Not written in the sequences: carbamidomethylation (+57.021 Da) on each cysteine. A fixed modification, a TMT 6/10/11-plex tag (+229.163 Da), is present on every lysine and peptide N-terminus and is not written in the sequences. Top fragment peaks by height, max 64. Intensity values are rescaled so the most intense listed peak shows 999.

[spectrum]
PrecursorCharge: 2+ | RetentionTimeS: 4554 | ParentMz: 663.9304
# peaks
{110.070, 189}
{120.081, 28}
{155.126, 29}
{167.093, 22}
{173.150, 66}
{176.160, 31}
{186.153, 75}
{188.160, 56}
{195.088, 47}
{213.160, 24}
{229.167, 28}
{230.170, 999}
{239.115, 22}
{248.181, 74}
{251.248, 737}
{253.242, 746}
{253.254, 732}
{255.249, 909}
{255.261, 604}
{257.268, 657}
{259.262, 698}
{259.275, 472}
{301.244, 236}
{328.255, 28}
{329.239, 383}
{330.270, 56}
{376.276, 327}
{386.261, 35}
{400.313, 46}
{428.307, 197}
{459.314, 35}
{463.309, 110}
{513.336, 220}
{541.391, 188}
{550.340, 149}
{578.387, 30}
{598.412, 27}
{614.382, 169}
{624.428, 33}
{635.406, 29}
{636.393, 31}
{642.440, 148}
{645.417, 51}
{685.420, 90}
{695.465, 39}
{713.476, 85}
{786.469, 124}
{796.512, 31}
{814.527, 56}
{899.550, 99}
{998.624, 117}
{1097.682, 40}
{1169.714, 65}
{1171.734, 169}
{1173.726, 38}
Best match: VVLTATHK (high)
PTMs: only the fixed ones | Calculated monoisotopic mass: 1325.8437 Da | Error: +1.9 ppm | Protein match: Vitellogenin domain-containing protein (MGAL_10B068583, A0A8B6DJL7) | Protein's organism: Mytilus galloprovincialis
Annotation: tag ion 230.170, b1 329.239, y1 376.276, a1 301.244, y2 513.336, b2 428.307, imm H 110.070, b3 541.391, y3 614.382, b4 642.440, y5 786.469, y7 998.624, y6 899.550, y4 685.420, b5 713.476, b6 814.527, a2 400.313, b5-H2O 695.465, b4-H2O 624.428, b6-H2O 796.512

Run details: The sample was sourced from Mytilus galloprovincialis. Digest: trypsin. Instrument of acquisition: LTQ Orbitrap Elite.